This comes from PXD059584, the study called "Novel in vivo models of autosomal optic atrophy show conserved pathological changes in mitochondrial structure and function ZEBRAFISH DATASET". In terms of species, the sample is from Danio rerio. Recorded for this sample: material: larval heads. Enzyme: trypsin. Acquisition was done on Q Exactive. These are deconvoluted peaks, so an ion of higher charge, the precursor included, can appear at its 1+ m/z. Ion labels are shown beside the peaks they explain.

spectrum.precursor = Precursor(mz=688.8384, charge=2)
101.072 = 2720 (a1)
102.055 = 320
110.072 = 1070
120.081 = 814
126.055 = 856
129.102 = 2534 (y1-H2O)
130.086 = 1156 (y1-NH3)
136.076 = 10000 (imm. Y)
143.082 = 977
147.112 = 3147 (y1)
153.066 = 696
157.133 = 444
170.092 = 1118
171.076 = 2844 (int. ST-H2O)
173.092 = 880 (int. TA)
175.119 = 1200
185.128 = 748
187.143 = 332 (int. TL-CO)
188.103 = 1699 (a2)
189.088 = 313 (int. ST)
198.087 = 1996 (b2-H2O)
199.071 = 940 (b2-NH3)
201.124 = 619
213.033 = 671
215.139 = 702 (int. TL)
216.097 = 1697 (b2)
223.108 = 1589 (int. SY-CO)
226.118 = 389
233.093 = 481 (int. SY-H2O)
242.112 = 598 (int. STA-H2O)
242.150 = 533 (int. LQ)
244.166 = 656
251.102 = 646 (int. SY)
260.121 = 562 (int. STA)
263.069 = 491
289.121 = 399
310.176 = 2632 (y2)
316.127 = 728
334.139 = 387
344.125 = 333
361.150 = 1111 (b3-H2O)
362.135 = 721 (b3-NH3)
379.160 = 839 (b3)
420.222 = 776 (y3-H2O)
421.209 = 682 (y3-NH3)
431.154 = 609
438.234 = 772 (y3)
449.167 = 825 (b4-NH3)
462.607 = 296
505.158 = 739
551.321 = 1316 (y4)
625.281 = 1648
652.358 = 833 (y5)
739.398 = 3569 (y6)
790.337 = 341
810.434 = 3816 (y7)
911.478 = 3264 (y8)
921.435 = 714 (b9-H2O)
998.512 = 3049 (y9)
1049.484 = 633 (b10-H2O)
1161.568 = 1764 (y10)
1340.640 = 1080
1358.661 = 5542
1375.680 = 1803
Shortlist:
1. QSYSTASTLQYK	secure
PTMs: none | Formula: C60H93N15O22 | Mass error: +0.2 ppm | Source protein: Complement factor H (cfh, E2FHP4) | Position in protein: 454-465 | Taxon: Danio rerio